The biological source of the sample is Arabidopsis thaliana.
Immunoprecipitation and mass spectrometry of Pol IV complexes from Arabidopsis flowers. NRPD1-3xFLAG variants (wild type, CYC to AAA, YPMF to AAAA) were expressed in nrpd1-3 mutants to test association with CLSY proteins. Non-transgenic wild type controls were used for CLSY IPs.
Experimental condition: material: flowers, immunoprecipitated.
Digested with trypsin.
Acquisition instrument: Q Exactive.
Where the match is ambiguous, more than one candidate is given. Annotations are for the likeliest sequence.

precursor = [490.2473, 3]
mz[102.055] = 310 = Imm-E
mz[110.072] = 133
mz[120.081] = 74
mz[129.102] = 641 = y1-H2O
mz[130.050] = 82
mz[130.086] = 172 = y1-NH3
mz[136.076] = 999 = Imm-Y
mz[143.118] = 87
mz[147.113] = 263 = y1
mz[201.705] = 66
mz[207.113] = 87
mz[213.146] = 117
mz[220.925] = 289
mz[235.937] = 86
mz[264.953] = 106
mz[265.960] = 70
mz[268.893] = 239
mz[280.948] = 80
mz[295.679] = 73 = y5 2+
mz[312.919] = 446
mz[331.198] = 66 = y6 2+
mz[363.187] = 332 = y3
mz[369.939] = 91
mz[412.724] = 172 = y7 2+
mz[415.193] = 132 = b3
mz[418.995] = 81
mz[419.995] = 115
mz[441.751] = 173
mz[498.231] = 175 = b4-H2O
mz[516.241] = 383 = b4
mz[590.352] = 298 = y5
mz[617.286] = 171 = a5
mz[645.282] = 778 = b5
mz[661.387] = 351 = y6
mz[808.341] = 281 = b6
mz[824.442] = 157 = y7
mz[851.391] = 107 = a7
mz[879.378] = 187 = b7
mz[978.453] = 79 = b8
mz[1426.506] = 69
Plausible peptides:
  REETEYAVKSEK | 99%
Modifications: none; Molecular formula: C62H101N17O24; Theoretical neutral mass: 1467.7205 Da; Error: -0.3 ppm; Bond coverage: 8 of 11; Measured neutral mass: 1467.720 Da